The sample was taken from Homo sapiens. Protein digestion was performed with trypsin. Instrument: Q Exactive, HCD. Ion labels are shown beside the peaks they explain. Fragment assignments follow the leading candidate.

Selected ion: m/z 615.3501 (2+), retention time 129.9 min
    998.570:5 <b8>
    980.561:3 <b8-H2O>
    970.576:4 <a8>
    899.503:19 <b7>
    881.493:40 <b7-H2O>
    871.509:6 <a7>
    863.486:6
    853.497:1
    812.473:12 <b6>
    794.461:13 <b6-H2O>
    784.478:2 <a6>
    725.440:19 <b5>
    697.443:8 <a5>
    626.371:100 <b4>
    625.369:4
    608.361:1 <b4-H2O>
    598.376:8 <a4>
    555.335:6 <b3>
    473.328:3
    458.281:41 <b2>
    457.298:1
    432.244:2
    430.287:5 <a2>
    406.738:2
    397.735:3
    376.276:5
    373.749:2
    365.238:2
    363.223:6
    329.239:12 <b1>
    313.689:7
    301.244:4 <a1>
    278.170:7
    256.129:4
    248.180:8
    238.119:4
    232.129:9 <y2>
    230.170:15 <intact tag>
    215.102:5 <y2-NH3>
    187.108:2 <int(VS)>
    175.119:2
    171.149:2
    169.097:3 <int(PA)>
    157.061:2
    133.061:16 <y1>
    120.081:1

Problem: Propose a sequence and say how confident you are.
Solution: [TMT6plex]-VEPAVSSVVN
Certainty: firm, 99%

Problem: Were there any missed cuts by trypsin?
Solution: It has none.